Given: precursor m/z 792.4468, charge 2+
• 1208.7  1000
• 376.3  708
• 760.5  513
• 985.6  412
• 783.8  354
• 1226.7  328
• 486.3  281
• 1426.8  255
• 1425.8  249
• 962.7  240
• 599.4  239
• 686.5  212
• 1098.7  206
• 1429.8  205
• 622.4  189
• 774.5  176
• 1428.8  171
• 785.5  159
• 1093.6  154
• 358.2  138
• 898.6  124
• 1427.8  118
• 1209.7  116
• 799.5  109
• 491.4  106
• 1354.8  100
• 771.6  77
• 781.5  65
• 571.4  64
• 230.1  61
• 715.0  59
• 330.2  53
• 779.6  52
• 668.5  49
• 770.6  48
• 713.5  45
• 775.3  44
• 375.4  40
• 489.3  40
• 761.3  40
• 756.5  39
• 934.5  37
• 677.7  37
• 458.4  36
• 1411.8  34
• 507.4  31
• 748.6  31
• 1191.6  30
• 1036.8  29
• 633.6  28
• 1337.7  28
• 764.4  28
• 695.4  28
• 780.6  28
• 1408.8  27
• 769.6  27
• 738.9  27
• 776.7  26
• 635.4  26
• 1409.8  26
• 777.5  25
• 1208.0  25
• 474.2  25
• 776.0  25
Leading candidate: (+229.16)-QQLSLYMDK(+229.16)
Confidence: 99%
Molecular formula: C65[13C]8H120N14[15N]2O20S
Monoisotopic mass: 1582.8795 Da
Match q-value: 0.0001
Source protein: Gamma-taxilin (TXLNG, Q9NUQ3)
Protein positions: 352-360
Organism: Homo sapiens
Neutral mass: 1582.879 Da
Interpreted peaks:
• 1208.7  1000 (b8)
• 376.3  708 (y1)
• 760.5  513 (unassigned)
• 985.6  412 (y6)
• 783.8  354 (p-H2O 2+)
• 1226.7  328 (y8)
• 486.3  281 (b2)
• 1426.8  255 (unassigned)
• 1425.8  249 (unassigned)
• 962.7  240 (b6)
• 599.4  239 (b3)
• 686.5  212 (b4)
• 1098.7  206 (y7)
• 1429.8  205 (unassigned)
• 622.4  189 (y3)
• 774.5  176 (unassigned)
• 1428.8  171 (unassigned)
• 785.5  159 (y4)
• 1093.6  154 (b7)
• 358.2  138 (b1)
• 898.6  124 (y5)
• 1427.8  118 (unassigned)
• 1209.7  116 (unassigned)
• 799.5  109 (b5)
• 491.4  106 (y2)
• 1354.8  100 (unassigned)
• 771.6  77 (a5)
• 781.5  65 (b5-H2O)
• 571.4  64 (a3)
• 230.1  61 (unassigned)
• 715.0  59 (unassigned)
• 330.2  53 (a1)
• 779.6  52 (unassigned)
• 668.5  49 (b4-H2O)
• 770.6  48 (unassigned)
• 713.5  45 (unassigned)
• 775.3  44 (unassigned)
• 375.4  40 (unassigned)
• 489.3  40 (unassigned)
• 761.3  40 (unassigned)
• 756.5  39 (unassigned)
• 934.5  37 (unassigned)
• 677.7  37 (unassigned)
• 458.4  36 (a2)
• 1411.8  34 (unassigned)
• 507.4  31 (unassigned)
• 748.6  31 (unassigned)
• 1191.6  30 (b8-NH3)
• 1036.8  29 (unassigned)
• 633.6  28 (unassigned)
• 1337.7  28 (unassigned)
• 764.4  28 (unassigned)
• 695.4  28 (unassigned)
• 780.6  28 (unassigned)
• 1408.8  27 (unassigned)
• 769.6  27 (unassigned)
• 738.9  27 (unassigned)
• 776.7  26 (unassigned)
• 635.4  26 (unassigned)
• 1409.8  26 (unassigned)
• 777.5  25 (unassigned)
• 1208.0  25 (unassigned)
• 474.2  25 (unassigned)
• 776.0  25 (unassigned)

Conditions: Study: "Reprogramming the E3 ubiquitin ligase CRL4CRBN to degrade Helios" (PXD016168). The specimen is from Homo sapiens. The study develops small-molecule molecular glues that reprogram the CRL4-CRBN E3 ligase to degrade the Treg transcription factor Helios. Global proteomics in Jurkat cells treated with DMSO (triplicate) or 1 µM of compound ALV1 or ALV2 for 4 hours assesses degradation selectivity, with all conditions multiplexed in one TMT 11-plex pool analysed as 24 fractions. The sample: run type: fraction series; strain: Jurkat; material: cells; health: T-cell acute lymphoblastic leukemia cell line; time: 4 hours; tmt channels: vehicle (DMSO) x3, ALV1 1 µM, ALV2 1 µM; fraction: 11. Protease: trypsin. The instrument was Orbitrap Fusion Lumos, and the fragmentation method was CID. The fragment scans are low resolution (about ±0.5 m/z).